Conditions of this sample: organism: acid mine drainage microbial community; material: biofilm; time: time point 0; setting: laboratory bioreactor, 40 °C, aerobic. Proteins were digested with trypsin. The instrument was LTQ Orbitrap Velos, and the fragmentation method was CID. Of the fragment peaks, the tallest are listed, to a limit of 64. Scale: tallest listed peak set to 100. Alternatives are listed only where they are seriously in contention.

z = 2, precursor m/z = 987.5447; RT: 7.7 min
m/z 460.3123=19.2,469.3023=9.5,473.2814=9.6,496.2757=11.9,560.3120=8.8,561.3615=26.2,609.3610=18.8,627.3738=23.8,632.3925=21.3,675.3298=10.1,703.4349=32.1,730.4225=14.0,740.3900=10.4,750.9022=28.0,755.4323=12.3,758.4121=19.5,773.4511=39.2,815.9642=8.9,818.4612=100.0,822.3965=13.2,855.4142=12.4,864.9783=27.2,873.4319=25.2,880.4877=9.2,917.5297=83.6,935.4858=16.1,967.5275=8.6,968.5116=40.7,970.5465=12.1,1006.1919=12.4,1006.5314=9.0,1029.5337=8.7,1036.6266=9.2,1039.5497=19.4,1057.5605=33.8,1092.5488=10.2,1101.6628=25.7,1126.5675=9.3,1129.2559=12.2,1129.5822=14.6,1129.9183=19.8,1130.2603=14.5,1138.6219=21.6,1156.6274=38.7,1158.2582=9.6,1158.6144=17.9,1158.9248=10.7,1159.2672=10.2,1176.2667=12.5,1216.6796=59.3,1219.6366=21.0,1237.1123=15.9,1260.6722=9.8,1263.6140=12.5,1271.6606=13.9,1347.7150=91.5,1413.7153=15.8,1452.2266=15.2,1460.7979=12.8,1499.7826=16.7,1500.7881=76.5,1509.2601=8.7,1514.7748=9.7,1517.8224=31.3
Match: LTELGIMDLAVDAATSLLK
Assignment confidence: almost certain, 99%
Mods: none; Elemental formula: C87H152N20O29S; Monoisotopic mass: 1973.0755 Da; Matched intensity: 67%; Bond coverage: 13 of 18; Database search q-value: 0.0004; Order not fixed by the main ion series: L1-T2, L9-A10, S16-K19
Fragment annotation:
m/z 460.3123=19.2 (y4),469.3023=9.5 (?),473.2814=9.6 (?),496.2757=11.9 (b5-H2O),560.3120=8.8 (?),561.3615=26.2 (y5),609.3610=18.8 (b6-H2O),627.3738=23.8 (b6),632.3925=21.3 (y6),675.3298=10.1 (?),703.4349=32.1 (y7),730.4225=14.0 (?),740.3900=10.4 (b7-H2O),750.9022=28.0 (y15-NH3²⁺),755.4323=12.3 (?),758.4121=19.5 (b7),773.4511=39.2 (?),815.9642=8.9 (y16²⁺),818.4612=100.0 (y8),822.3965=13.2 (?),855.4142=12.4 (?),864.9783=27.2 (?),873.4319=25.2 (b8),880.4877=9.2 (y17²⁺),917.5297=83.6 (y9),935.4858=16.1 (?),967.5275=8.6 (?),968.5116=40.7 (b9-H2O),970.5465=12.1 (y10-H2O),1006.1919=12.4 (?),1006.5314=9.0 (?),1029.5337=8.7 (?),1036.6266=9.2 (?),1039.5497=19.4 (b10-H2O),1057.5605=33.8 (b10),1092.5488=10.2 (?),1101.6628=25.7 (y11),1126.5675=9.3 (?),1129.2559=12.2 (?),1129.5822=14.6 (?),1129.9183=19.8 (?),1130.2603=14.5 (?),1138.6219=21.6 (b11-H2O),1156.6274=38.7 (b11),1158.2582=9.6 (?),1158.6144=17.9 (?),1158.9248=10.7 (?),1159.2672=10.2 (?),1176.2667=12.5 (?),1216.6796=59.3 (y12),1219.6366=21.0 (?),1237.1123=15.9 (?),1260.6722=9.8 (?),1263.6140=12.5 (?),1271.6606=13.9 (b12),1347.7150=91.5 (y13),1413.7153=15.8 (b14),1452.2266=15.2 (?),1460.7979=12.8 (y14),1499.7826=16.7 (?),1500.7881=76.5 (y15-NH3),1509.2601=8.7 (?),1514.7748=9.7 (b15),1517.8224=31.3 (y15)